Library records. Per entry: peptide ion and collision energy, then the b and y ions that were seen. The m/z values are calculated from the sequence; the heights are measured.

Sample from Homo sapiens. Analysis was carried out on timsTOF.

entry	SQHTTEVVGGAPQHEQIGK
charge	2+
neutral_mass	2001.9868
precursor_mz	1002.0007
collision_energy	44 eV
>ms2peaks
m/z: 353.1568; Int: 100.00 [b3]
m/z: 454.2045; Int: 90.43 [b4]
m/z: 711.3784; Int: 48.93 [y6]
m/z: 783.3632; Int: 78.71 [b7]
m/z: 882.4316; Int: 73.39 [b8]
m/z: 1007.5269; Int: 48.93 [y9]
m/z: 1064.5483; Int: 30.86 [y10]
m/z: 1067.5116; Int: 69.14 [b11]
m/z: 1121.5698; Int: 50.00 [y11]
m/z: 1292.6229; Int: 80.86 [b13]
m/z: 1650.8446; Int: 63.82 [y16]
$$$$

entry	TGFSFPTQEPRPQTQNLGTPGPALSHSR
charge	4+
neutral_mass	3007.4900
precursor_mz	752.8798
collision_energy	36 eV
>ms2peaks
m/z: 262.1510; Int: 25.73 [y2]
m/z: 306.1448; Int: 30.88 [b3]
m/z: 384.2116; Int: 44.48 [y7^2]
m/z: 393.1768; Int: 17.29 [b4]
m/z: 399.2099; Int: 36.04 [y3]
m/z: 412.7223; Int: 30.15 [y8^2]
m/z: 461.2487; Int: 100.00 [y9^2]
m/z: 486.2419; Int: 29.79 [y4]
m/z: 511.7725; Int: 42.65 [y10^2]
m/z: 540.2453; Int: 22.79 [b5]
m/z: 540.2833; Int: 34.57 [y11^2]
m/z: 596.8253; Int: 41.55 [y12^2]
m/z: 599.3260; Int: 20.21 [y5]
m/z: 637.2980; Int: 18.38 [b6]
m/z: 653.8467; Int: 30.52 [y13^2]
m/z: 670.3631; Int: 31.62 [y6]
m/z: 767.4158; Int: 38.23 [y7]
m/z: 768.3999; Int: 26.83 [y15^2]
m/z: 787.8835; Int: 38.96 [b14^2]
m/z: 824.4373; Int: 18.38 [y8]
m/z: 851.9128; Int: 46.31 [b15^2]
m/z: 908.9343; Int: 17.65 [b16^2]
m/z: 921.4901; Int: 69.87 [y9]
m/z: 959.0061; Int: 49.63 [y18^2]
m/z: 965.4763; Int: 18.38 [b17^2]
m/z: 993.9871; Int: 45.21 [b18^2]
m/z: 995.4469; Int: 11.77 [b9]
m/z: 1007.5325; Int: 19.12 [y19^2]
m/z: 1022.5378; Int: 27.93 [y10]
m/z: 1044.5109; Int: 37.13 [b19^2]
m/z: 1079.5592; Int: 11.40 [y11]
m/z: 1121.5480; Int: 31.62 [b21^2]
m/z: 1136.0831; Int: 26.10 [y21^2]
m/z: 1192.6433; Int: 20.59 [y12]
m/z: 1235.1333; Int: 30.15 [y23^2]
m/z: 1306.6863; Int: 26.83 [y13]
m/z: 1308.6675; Int: 22.06 [y24^2]
$$$$

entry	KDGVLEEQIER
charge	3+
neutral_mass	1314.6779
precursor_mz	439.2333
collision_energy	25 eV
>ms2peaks
m/z: 244.1292; Int: 34.40 [b2]
m/z: 273.1557; Int: 45.46 [y4^2]
m/z: 301.1506; Int: 19.76 [b3]
m/z: 304.1616; Int: 32.42 [y2]
m/z: 337.6770; Int: 53.76 [y5^2]
m/z: 400.2191; Int: 52.98 [b4]
m/z: 417.2456; Int: 66.41 [y3]
m/z: 513.3031; Int: 100.00 [b5]
m/z: 545.3042; Int: 56.10 [y4]
m/z: 642.3457; Int: 31.23 [b6]
m/z: 674.3468; Int: 35.96 [y5]
m/z: 771.3883; Int: 54.15 [b7]
m/z: 803.3893; Int: 22.92 [y6]
m/z: 899.4469; Int: 27.27 [b8]
m/z: 916.4734; Int: 13.05 [y7]
$$$$

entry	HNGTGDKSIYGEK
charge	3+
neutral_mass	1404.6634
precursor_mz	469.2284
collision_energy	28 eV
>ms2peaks
m/z: 333.1768; Int: 31.67 [y3]
m/z: 399.1805; Int: 89.94 [b8^2]
m/z: 455.7225; Int: 68.36 [b9^2]
m/z: 467.1997; Int: 39.58 [b5]
m/z: 470.2427; Int: 78.42 [y8^2]
m/z: 496.2402; Int: 39.58 [y4]
m/z: 577.7880; Int: 100.00 [y11^2]
m/z: 609.3243; Int: 62.60 [y5]
m/z: 630.2862; Int: 94.97 [b12^2]
m/z: 634.8095; Int: 64.75 [y12^2]
m/z: 696.3563; Int: 74.12 [y6]
m/z: 710.3217; Int: 61.87 [b7]
m/z: 797.3536; Int: 62.60 [b8]
m/z: 996.4996; Int: 40.28 [y9]
$$$$

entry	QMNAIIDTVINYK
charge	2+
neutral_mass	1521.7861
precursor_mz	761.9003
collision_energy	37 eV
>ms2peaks
m/z: 260.1064; Int: 32.42 [b2]
m/z: 310.1761; Int: 48.61 [y2]
m/z: 374.1493; Int: 71.53 [b3]
m/z: 424.2191; Int: 53.76 [y3]
m/z: 445.1864; Int: 100.00 [b4]
m/z: 537.3031; Int: 47.83 [y4]
m/z: 558.2704; Int: 70.75 [b5]
m/z: 636.3715; Int: 56.54 [y5]
m/z: 671.3545; Int: 14.62 [b6]
m/z: 737.4192; Int: 28.47 [y6]
m/z: 786.3815; Int: 31.23 [b7]
m/z: 852.4462; Int: 88.92 [y7]
m/z: 887.4291; Int: 22.92 [b8]
m/z: 965.5302; Int: 98.83 [y8]
m/z: 986.4976; Int: 15.42 [b9]
m/z: 1078.6143; Int: 37.94 [y9]
m/z: 1099.5817; Int: 28.86 [b10]
m/z: 1149.6514; Int: 33.98 [y10]
m/z: 1213.6245; Int: 22.92 [b11]
m/z: 1263.6943; Int: 58.89 [y11]
m/z: 1394.7349; Int: 28.05 [y12]
$$$$

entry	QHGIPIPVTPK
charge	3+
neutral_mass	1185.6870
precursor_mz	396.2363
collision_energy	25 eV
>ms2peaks
m/z: 244.1656; Int: 21.50 [y2]
m/z: 266.1248; Int: 54.83 [b2]
m/z: 323.1462; Int: 38.16 [b3]
m/z: 345.2133; Int: 35.08 [y3]
m/z: 436.2303; Int: 100.00 [b4]
m/z: 533.2831; Int: 15.78 [b5]
m/z: 541.3344; Int: 56.59 [y5]
m/z: 646.3671; Int: 40.36 [b6]
m/z: 751.4713; Int: 10.53 [y7]
$$$$

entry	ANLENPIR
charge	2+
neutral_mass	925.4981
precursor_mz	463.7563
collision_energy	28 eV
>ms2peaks
m/z: 299.1714; Int: 25.10 [b3]
m/z: 385.2558; Int: 26.54 [y3]
m/z: 428.2140; Int: 22.18 [b4]
m/z: 499.2987; Int: 32.37 [y4]
m/z: 628.3413; Int: 66.16 [y5]
m/z: 639.3097; Int: 63.28 [b6]
m/z: 741.4254; Int: 100.00 [y6]
$$$$

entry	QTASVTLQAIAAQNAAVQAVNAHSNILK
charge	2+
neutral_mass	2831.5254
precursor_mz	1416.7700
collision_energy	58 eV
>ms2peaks
m/z: 373.2809; Int: 84.28 [y3]
m/z: 574.3559; Int: 100.00 [y5]
m/z: 701.3828; Int: 77.54 [b7]
m/z: 711.4148; Int: 58.45 [y6]
m/z: 782.4519; Int: 92.14 [y7]
m/z: 829.4414; Int: 53.96 [b8]
m/z: 896.4948; Int: 84.28 [y8]
m/z: 900.4785; Int: 39.33 [b9]
m/z: 995.5632; Int: 94.38 [y9]
m/z: 1013.5626; Int: 62.94 [b10]
m/z: 1084.5997; Int: 48.32 [b11]
m/z: 1283.6954; Int: 65.19 [b13]
$$$$